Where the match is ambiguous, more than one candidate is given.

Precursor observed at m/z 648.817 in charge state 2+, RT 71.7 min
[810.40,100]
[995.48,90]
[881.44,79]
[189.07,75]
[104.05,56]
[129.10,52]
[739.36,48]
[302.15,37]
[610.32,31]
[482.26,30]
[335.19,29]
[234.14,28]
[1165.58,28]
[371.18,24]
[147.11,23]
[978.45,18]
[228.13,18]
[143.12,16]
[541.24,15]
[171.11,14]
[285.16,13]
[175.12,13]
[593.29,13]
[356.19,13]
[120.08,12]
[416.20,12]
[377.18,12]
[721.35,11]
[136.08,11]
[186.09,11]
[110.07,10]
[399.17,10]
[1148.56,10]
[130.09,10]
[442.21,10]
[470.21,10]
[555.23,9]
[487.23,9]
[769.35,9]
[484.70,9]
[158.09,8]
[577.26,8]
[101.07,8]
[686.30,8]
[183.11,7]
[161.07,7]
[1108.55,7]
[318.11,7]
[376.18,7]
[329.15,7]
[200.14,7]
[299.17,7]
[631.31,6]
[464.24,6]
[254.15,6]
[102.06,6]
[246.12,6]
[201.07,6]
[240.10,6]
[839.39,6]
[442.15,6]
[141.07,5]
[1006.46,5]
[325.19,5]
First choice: MGLNAAEQFTSK
Confidence: firm, 99%
Monoisotopic mass: 1295.6180 Da
Matched intensity: 83%
Cleavages seen: 11 of 11
Organism: Bacillus atrophaeus
Order taken from the database: none
Ions assigned: 101.07 imm. Q; 102.06 imm. E; 104.05 imm. M; 120.08 imm. F; 129.10 y_1-H2O; 130.09 y_1-NH3; 143.12 int GL-CO; 147.11 y_1; 158.09 int NA-CO; 161.07 a_2; 171.11 int GL; 186.09 int NA; 189.07 b_2; 200.14 int LN-CO; 228.13 int LN; 234.14 y_2; 285.16 int GLN; 299.17 int LNA; 302.15 b_3; 329.15 int AEQ; 335.19 y_3; 356.19 int GLNA; 377.18 int QFT; 399.17 b_4-NH3; 416.20 b_4; 470.21 b_5-NH3; 482.26 y_4; 487.23 b_5; 541.24 b_6-NH3; 593.29 y_5-NH3; 610.32 y_5; 721.35 y_6-H2O; 739.36 y_6; 810.40 y_7; 881.44 y_8; 978.45 y_9-NH3; 995.48 y_9; 1148.56 y_11-NH3; 1165.58 y_11

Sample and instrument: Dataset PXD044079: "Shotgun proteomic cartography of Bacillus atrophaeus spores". The biological source of the sample is Bacillus atrophaeus ATCC 9372. Proteins were digested with trypsin. Data were collected on Q Exactive HF.